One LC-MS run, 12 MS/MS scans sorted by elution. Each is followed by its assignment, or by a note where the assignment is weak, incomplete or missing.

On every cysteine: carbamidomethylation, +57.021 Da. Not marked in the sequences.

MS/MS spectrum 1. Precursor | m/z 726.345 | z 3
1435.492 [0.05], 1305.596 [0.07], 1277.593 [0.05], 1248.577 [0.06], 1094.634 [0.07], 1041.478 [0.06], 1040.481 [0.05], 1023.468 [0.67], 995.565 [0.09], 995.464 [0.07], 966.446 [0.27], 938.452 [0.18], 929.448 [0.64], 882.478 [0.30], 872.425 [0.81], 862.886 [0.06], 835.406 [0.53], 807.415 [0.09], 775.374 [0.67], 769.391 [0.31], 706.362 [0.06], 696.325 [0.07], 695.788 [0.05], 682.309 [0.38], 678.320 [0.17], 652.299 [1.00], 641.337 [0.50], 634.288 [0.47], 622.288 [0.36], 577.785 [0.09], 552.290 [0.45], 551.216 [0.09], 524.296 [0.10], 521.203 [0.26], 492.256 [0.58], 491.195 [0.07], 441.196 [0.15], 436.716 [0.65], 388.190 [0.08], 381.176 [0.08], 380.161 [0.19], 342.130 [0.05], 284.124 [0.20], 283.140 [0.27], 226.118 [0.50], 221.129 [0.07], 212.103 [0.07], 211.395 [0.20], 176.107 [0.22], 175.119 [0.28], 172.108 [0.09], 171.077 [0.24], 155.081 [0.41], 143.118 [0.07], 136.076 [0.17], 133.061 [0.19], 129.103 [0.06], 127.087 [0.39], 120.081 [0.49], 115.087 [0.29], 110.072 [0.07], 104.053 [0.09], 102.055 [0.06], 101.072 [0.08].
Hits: {"RGPP(+15.99)GAPGEMGPQGPPGEP(+15.99)GFR": 0.70}
Peaks accounted for: {"101.072": "Q immonium", "102.055": "E immonium", "104.053": "M immonium", "120.081": "F immonium", "127.087": "int GP-CO", "155.081": "int GP", "171.077": "int P(+15.99)G", "175.119": "y1", "226.118": "int PQ", "283.140": "int GPQ", "284.124": "int PGE", "381.176": "int PPGE", "388.190": "y7^2", "436.716": "y8^2", "492.256": "y4", "524.296": "a6", "552.290": "b6", "577.785": "y11^2", "678.320": "y6", "706.362": "b8", "775.374": "y7", "807.415": "a9", "835.406": "b9", "872.425": "y8", "929.448": "y9", "938.452": "a10", "966.446": "b10", "1023.468": "b11", "1040.481": "y10-NH3", "1041.478": "y10-NH3 M+1", "1248.577": "b13", "1305.596": "b14"}

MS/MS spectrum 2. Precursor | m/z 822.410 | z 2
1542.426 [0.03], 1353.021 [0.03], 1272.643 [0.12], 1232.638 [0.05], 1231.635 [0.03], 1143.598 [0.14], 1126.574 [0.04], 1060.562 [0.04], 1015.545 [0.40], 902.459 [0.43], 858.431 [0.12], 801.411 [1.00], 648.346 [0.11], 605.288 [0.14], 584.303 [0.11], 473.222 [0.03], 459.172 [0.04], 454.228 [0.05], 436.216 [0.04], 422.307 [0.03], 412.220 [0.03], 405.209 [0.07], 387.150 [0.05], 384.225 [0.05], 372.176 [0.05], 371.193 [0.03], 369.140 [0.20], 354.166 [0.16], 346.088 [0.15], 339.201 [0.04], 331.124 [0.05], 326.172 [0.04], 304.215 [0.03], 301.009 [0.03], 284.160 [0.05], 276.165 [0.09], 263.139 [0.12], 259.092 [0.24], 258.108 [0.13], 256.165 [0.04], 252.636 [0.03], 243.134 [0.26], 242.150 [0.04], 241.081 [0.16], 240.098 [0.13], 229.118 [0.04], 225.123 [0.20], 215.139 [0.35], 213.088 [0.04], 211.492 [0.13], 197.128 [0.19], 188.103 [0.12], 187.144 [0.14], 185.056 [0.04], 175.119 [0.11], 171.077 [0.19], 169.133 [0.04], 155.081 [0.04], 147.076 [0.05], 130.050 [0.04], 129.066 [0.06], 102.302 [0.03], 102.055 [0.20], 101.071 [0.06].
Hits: {"ELEEQLTPVAEETR": 0.99}
Formula: C69H114N18O28 | Calculated mass: 1642.8050 Da | Bond coverage: 10 of 13 | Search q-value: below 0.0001 | Protein: Apolipoprotein E (APOE, P02649) | Order not fixed by the main ion series: E1-L2, P8-V9, A10-E11
Peaks accounted for: {"101.071": "Q immonium", "102.055": "a1", "169.133": "int PV-CO", "175.119": "y1", "197.128": "int PV", "215.139": "a2", "225.123": "b2-H2O", "240.098": "int EQ-H2O", "241.081": "int EE-H2O", "242.150": "int QL", "243.134": "b2", "258.108": "int EQ", "259.092": "int EE", "276.165": "y2", "354.166": "b3-H2O", "369.140": "int EEQ-H2O", "371.193": "int EQL", "372.176": "b3", "387.150": "int EEQ", "405.209": "y3", "605.288": "y5", "801.411": "y7", "902.459": "y8", "1015.545": "y9", "1126.574": "y10-NH3", "1143.598": "y10", "1272.643": "y11"}

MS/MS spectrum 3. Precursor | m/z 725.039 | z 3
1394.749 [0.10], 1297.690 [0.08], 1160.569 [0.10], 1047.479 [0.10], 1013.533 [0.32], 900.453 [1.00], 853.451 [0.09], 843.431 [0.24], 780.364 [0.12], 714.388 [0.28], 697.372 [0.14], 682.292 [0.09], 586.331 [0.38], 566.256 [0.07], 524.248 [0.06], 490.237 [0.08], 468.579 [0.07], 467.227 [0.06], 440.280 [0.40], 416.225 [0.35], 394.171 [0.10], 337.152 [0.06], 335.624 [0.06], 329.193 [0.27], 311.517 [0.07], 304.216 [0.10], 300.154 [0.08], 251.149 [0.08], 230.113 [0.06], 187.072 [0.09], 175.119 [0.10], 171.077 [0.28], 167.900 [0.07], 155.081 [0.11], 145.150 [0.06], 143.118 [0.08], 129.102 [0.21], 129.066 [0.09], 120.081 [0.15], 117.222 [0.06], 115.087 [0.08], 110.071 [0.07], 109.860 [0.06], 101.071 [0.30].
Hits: {"GAQGPAGP(+15.99)AGPP(+15.99)GLIGEQGISGPR": 0.20, "GAQGP(+15.99)AGPAGPP(+15.99)GLIGEQGISGPR": 0.15}
Same sequence; the site is what is uncertain.
Peaks accounted for (top candidate): {"101.071": "a2", "129.066": "b2", "155.081": "int GP", "171.077": "int GP(+15.99)", "175.119": "y1", "187.072": "int GE", "300.154": "int IGE", "329.193": "y3", "394.171": "b5-NH3", "416.225": "y4", "467.227": "int PAGP(+15.99)AG", "586.331": "y6", "697.372": "y14^2", "714.388": "y7", "780.364": "b10", "843.431": "y8", "900.453": "y9", "1013.533": "y10", "1047.479": "b13", "1160.569": "b14"}

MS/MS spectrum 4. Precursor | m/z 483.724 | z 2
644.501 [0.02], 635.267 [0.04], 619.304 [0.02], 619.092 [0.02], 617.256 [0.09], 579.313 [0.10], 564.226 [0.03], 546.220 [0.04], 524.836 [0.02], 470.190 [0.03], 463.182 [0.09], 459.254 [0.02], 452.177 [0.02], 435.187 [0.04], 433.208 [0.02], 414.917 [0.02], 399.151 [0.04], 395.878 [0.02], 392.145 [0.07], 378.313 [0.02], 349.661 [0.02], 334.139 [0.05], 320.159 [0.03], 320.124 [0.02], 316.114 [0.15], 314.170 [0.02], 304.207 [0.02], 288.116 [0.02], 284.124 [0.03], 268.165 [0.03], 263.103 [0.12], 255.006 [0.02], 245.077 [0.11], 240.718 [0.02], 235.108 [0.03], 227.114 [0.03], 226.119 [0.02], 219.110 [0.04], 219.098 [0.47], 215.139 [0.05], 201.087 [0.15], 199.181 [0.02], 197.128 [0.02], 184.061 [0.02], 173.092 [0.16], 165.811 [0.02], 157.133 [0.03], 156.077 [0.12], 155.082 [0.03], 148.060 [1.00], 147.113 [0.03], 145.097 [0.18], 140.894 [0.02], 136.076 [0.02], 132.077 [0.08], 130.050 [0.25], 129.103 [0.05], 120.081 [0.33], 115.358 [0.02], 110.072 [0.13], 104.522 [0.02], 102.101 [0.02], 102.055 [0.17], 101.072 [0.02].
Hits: {"TAFDEAIAE": 0.99}
Formula: C42H63N9O17 | Calculated mass: 965.4342 Da | Bond coverage: 7 of 8 | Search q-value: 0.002 | Order not fixed by the main ion series: T1-A2
Peaks accounted for: {"102.055": "E immonium", "120.081": "F immonium", "130.050": "y1-H2O", "145.097": "a2", "148.060": "y1", "155.082": "b2-H2O", "173.092": "b2", "201.087": "y2-H2O", "219.098": "y2", "235.108": "int FD-CO", "245.077": "int DE", "263.103": "int FD", "314.170": "y3-H2O", "316.114": "int DEA", "320.159": "b3", "334.139": "int AFD", "392.145": "int FDE", "435.187": "b4", "463.182": "int AFDE", "546.220": "b5-H2O", "564.226": "b5", "617.256": "b6-H2O", "635.267": "b6"}

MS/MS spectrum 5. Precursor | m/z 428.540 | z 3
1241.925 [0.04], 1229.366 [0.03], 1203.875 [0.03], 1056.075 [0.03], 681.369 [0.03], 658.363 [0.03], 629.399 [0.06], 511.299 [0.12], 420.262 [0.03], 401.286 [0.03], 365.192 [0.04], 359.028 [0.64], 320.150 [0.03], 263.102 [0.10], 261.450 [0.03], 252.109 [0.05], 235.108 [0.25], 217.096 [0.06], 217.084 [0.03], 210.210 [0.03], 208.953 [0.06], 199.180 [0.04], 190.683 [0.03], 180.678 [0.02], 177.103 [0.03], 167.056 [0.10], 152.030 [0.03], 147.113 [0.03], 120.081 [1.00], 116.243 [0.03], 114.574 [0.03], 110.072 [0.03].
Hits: {"FDFDTFGGHIK": 0.55}
Peaks accounted for: {"110.072": "H immonium", "120.081": "F immonium", "147.113": "y1", "217.084": "int DT", "235.108": "a2", "252.109": "int GGH", "263.102": "b2", "365.192": "int GGHI", "511.299": "y5", "658.363": "y6"}

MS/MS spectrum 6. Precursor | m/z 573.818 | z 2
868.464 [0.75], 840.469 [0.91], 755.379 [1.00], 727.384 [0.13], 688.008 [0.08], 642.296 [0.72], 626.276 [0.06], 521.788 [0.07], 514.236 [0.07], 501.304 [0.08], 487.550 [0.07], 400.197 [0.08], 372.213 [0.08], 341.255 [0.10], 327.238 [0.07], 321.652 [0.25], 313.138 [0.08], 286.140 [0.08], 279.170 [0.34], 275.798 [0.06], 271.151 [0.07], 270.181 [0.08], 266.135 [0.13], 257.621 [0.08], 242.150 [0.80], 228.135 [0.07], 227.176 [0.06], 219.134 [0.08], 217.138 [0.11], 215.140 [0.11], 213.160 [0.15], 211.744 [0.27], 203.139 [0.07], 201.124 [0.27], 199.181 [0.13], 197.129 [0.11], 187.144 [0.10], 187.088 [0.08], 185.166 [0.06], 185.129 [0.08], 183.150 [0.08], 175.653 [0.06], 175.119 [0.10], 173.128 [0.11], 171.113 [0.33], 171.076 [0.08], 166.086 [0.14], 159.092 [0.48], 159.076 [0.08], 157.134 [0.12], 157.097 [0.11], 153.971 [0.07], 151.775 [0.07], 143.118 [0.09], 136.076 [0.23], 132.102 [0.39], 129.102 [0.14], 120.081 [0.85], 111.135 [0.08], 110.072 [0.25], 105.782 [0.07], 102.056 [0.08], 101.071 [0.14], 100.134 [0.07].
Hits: {"RNENQLIIF": 0.99}
Formula: C51H83N15O15 | Calculated mass: 1145.6193 Da | Bond coverage: 7 of 8 | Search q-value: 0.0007 | Protein: Splicing factor 3B subunit 3 (SF3B3, Q15393) | Order not fixed by the main ion series: R1-N2
Peaks accounted for: {"101.071": "Q immonium", "102.056": "E immonium", "120.081": "F immonium", "166.086": "y1", "257.621": "b4^2", "271.151": "b2", "279.170": "y2", "313.138": "b5-NH3^2", "321.652": "b5^2", "400.197": "b3", "514.236": "b4", "642.296": "b5", "727.384": "a6", "755.379": "b6", "840.469": "a7", "868.464": "b7"}

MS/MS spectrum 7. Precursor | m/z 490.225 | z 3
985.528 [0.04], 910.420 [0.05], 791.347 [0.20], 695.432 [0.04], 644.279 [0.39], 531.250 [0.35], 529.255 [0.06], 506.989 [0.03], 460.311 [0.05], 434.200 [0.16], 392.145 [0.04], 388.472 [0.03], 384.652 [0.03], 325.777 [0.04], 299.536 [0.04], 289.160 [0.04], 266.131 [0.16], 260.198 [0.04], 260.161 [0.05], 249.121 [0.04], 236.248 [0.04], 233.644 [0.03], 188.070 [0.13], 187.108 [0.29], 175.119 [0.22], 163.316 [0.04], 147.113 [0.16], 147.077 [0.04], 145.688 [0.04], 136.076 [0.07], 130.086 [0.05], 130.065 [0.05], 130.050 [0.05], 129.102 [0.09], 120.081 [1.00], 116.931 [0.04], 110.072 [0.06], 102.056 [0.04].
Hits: {"RAWDDFFPGSDR": 0.99}
Formula: C66H89N19O20 | Calculated mass: 1467.6531 Da | Bond coverage: 6 of 11 | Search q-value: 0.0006 | Protein: PRA1 family protein 3 (ARL6IP5, O75915) | Order not fixed by the main ion series: R1-D4, G9-D11
Peaks accounted for: {"120.081": "F immonium", "175.119": "y1", "266.131": "y5^2", "434.200": "y4", "529.255": "b4", "531.250": "y5", "644.279": "b5", "791.347": "b6"}

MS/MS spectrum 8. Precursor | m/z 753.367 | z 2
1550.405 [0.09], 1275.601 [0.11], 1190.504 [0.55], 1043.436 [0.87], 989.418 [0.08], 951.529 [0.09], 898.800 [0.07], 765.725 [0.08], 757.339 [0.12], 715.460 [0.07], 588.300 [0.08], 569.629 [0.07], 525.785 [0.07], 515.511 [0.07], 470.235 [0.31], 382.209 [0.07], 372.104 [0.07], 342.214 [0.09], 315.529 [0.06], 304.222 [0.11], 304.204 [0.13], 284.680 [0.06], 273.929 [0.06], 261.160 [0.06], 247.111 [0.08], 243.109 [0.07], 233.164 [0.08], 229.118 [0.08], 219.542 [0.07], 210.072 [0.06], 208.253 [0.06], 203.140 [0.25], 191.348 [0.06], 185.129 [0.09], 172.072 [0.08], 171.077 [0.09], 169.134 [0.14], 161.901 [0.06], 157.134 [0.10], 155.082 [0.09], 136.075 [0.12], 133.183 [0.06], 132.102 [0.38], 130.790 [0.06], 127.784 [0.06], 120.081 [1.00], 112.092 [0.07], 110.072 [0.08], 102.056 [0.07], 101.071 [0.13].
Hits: {"RTPDGTENGDFLAL": 0.90}
Formula: C64H100N18O24 | Calculated mass: 1504.7158 Da | Bond coverage: 6 of 13 | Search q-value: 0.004 | Protein: Hexokinase-1 (HK1, P19367) | Order not fixed by the main ion series: R1-D4, G5-E7, N8-D10
Peaks accounted for: {"102.056": "E immonium", "120.081": "F immonium", "132.102": "y1", "172.072": "int NG", "185.129": "y2-H2O", "203.140": "y2", "233.164": "int FL-CO", "261.160": "int FL", "470.235": "b4", "757.339": "b7", "1043.436": "b10", "1190.504": "b11"}

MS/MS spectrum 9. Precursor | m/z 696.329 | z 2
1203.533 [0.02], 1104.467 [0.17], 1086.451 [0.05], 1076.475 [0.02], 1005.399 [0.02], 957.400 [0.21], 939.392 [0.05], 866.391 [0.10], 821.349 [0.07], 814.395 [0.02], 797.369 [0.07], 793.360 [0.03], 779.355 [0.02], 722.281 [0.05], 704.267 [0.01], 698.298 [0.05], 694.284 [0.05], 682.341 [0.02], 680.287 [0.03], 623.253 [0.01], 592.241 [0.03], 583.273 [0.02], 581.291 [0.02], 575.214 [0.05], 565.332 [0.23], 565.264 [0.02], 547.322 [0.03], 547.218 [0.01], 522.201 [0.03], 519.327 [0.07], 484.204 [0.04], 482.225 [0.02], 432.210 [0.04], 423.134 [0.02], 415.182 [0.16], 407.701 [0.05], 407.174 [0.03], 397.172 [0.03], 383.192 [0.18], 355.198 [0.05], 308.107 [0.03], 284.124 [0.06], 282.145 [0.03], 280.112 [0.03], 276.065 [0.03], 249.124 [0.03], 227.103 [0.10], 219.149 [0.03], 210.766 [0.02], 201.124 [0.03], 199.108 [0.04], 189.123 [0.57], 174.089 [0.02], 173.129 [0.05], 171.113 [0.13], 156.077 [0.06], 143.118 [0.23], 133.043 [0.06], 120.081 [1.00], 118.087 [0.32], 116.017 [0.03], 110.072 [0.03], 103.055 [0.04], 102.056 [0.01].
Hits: {"VGPEPTTDCFVAV": 0.99}
Formula: C61H94N14O21S | Calculated mass: 1390.6439 Da | Bond coverage: 8 of 12 | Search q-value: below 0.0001 | Protein: EH domain-containing protein 2 (EHD2, Q9NZN4) | Order not fixed by the main ion series: V1-E4, P5-T6
Peaks accounted for: {"102.056": "E immonium", "118.087": "y1", "120.081": "F immonium", "133.043": "C(cam) immonium", "171.113": "y2-H2O", "189.123": "y2", "199.108": "int PT", "227.103": "int PE", "276.065": "int DC", "280.112": "int CF-CO", "284.124": "int GPE", "308.107": "int CF", "355.198": "a4", "383.192": "b4", "407.174": "int CFV", "415.182": "int PTTD", "423.134": "int DCF", "522.201": "int DCFV", "575.214": "int PTTDC", "581.291": "b6", "682.341": "b7", "722.281": "int PTTDCF", "779.355": "b8-H2O", "793.360": "y7-H2O", "797.369": "b8", "939.392": "b9-H2O", "957.400": "b9", "1076.475": "a10", "1086.451": "b10-H2O", "1104.467": "b10", "1203.533": "b11"}

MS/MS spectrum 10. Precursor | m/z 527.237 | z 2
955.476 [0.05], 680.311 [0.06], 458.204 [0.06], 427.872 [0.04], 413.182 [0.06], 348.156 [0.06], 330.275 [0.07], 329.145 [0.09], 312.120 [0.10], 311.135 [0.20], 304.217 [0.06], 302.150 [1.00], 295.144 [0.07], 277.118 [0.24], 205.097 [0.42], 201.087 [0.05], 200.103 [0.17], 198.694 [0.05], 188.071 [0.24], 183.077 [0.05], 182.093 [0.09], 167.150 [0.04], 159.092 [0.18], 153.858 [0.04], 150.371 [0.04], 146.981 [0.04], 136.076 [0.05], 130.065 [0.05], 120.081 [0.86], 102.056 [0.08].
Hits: {"QAEFFEPW": 0.98}
Formula: C52H64N10O14 | Calculated mass: 1052.4603 Da | Bond coverage: 4 of 7 | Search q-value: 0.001 | Protein: DNA-dependent protein kinase catalytic subunit (PRKDC, P78527) | Order not fixed by the main ion series: Q1-A2, F4-E6
Peaks accounted for: {"102.056": "E immonium", "120.081": "F immonium", "159.092": "W immonium", "182.093": "b2-H2O", "183.077": "b2-NH3", "200.103": "b2", "201.087": "int AE", "205.097": "y1", "277.118": "int EF", "295.144": "int FF", "302.150": "y2", "311.135": "b3-H2O", "312.120": "b3-NH3", "329.145": "b3", "348.156": "int AEF", "413.182": "y3-H2O", "458.204": "b4-H2O"}

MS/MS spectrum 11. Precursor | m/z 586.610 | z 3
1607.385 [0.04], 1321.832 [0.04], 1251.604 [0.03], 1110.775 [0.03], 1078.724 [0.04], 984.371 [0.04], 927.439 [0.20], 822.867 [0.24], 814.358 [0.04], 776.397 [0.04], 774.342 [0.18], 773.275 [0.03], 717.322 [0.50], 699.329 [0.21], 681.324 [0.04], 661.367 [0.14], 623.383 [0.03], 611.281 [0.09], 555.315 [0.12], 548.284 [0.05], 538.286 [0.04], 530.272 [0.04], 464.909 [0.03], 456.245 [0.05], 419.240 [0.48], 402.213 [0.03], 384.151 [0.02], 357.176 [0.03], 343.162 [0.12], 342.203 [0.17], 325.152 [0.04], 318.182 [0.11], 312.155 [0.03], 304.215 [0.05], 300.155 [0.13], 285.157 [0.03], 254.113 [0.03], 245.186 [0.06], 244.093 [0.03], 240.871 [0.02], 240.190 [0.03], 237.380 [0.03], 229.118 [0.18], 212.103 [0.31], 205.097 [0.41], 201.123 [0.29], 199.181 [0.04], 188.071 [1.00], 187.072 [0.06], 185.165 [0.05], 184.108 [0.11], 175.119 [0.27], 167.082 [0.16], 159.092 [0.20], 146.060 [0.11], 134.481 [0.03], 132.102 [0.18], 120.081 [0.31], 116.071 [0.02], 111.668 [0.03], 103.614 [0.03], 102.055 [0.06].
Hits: {"IPNPDFFEDLEPFR with a sodium ion in place of a proton (+21.982 Da); the site is not settled": 0.90}
Protein: Calnexin (CANX, P27824)
Peaks accounted for: {"102.055": "E immonium", "120.081": "F immonium", "175.119": "y1", "402.213": "y3-NH3", "419.240": "y3", "530.272": "y4-H2O", "548.284": "y4", "611.281": "y9^2", "661.367": "y5", "717.322": "y11^2", "773.275": "int PDFFE(+21.98)D", "774.342": "y12^2", "776.397": "y6", "814.358": "y13-NH3^2", "822.867": "y13^2"}

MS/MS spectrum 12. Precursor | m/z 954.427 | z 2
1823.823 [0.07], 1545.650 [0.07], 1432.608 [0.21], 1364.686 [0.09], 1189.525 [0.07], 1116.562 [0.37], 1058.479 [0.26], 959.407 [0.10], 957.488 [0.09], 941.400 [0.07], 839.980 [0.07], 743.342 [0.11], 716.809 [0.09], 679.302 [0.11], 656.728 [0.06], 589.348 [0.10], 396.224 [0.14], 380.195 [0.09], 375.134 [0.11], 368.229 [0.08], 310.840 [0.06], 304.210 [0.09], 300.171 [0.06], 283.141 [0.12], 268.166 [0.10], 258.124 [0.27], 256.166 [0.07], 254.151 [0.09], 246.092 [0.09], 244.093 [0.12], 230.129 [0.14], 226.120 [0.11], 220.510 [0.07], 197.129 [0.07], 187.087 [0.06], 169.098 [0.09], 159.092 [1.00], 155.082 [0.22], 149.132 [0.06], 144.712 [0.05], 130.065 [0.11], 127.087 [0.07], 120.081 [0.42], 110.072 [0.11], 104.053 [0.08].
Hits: {"ELHSEFSEVMNEIWAS": 0.80}
Peaks accounted for: {"104.053": "M immonium", "110.072": "H immonium", "120.081": "F immonium", "159.092": "W immonium", "230.129": "int WA-CO", "244.093": "int NE", "246.092": "int MN", "258.124": "int WA", "300.171": "int IW", "375.134": "int MNE", "380.195": "b3", "716.809": "b12^2", "743.342": "b6", "941.400": "b8-H2O", "959.407": "b8", "1058.479": "b9", "1189.525": "b10", "1432.608": "b12"}

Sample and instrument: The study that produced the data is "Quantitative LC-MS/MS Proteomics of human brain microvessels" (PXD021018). Sample source (organism): Homo sapiens. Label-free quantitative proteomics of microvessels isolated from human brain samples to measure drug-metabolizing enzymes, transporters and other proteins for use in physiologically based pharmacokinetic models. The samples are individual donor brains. Sample details: material: brain microvessels; extract: tryptic peptides (FASP). The peptides result from digestion with trypsin. Data were collected with HCD fragmentation on Q Exactive HF.